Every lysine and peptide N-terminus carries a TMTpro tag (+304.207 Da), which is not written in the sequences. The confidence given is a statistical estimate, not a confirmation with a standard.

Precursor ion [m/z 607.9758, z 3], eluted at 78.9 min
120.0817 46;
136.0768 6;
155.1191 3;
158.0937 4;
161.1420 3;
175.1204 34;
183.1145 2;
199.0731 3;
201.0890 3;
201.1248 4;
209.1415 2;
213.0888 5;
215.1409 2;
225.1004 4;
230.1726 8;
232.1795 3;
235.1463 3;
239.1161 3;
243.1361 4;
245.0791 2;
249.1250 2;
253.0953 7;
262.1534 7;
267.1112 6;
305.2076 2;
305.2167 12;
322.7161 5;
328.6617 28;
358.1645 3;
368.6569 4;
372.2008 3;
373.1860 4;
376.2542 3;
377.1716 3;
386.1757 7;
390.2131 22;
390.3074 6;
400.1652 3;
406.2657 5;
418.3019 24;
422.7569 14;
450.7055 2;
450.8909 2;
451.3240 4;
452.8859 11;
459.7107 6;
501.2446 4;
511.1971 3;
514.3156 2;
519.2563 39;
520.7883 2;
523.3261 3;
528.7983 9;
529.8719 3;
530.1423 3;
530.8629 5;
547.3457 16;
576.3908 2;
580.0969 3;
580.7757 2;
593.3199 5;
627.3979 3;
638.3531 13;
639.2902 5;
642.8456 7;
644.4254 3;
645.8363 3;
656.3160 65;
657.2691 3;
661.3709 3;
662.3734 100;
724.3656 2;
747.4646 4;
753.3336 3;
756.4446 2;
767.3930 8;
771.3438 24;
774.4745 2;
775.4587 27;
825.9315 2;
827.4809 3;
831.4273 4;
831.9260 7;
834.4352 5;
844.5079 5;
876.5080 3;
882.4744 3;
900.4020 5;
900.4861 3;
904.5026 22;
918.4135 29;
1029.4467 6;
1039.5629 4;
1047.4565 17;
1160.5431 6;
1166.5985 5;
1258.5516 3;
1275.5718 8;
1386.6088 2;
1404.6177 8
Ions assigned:
- immonium F, 120.0817
- y1-NH3, 158.0937
- y1, 175.1204
- int LE-CO, 215.1409
- int DH-CO, 225.1004
- int HE-CO, 239.1161
- int LE, 243.1361
- int ED, 245.0791
- int DH, 253.0953
- y2, 262.1534
- int HE, 267.1112
- intact tag, 305.2167
- y5^2, 328.6617
- int EDL, 358.1645
- y3-H2O, 372.2008
- y3-NH3, 373.1860
- y6-H2O^2, 377.1716
- y6^2, 386.1757
- y3, 390.2131
- a1, 390.3074
- int FDH, 400.1652
- b1, 418.3019
- y7-H2O^2, 450.7055
- y7^2, 459.7107
- y4-H2O, 501.2446
- y4, 519.2563
- b2, 547.3457
- y9^2, 580.7757
- y5-NH3, 639.2902
- y5, 656.3160
- b3, 662.3734
- a4, 747.4646
- y6-H2O, 753.3336
- y6, 771.3438
- b4, 775.4587
- a5, 876.5080
- y7-H2O, 900.4020
- b5, 904.5026
- y7, 918.4135
- y8-H2O, 1029.4467
- y8, 1047.4565
- y9, 1160.5431
- b7, 1166.5985
- y10-NH3, 1258.5516
- y10, 1275.5718
- y11-H2O, 1386.6088
- y11, 1404.6177
Suggested sequence: LEDLEFDHEQSR
Confidence: 99%
PTMs: only the fixed ones; Chemical formula: C72[13C]7H121N19[15N]2O28; Monoisotopic mass: 1820.8865 Da; Precursor mass error: +10.4 ppm; Matched intensity: 74%; Bond coverage: 11 of 11; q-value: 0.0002; Protein's organism: Mus musculus
Probably co-isolated: AFDEPDAELSIRR, 3+, precursor 608.33. Ions: b2 523.3261, b3 638.3531, y5 644.4254, b4 767.3930, y7 844.5079

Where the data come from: Sample organism: Mus musculus. Experimental condition: run type: fraction series; material: cerebellum; fraction: 42. Proteolysis: trypsin. Spectra from Orbitrap Exploris 480, fragmentation method HCD.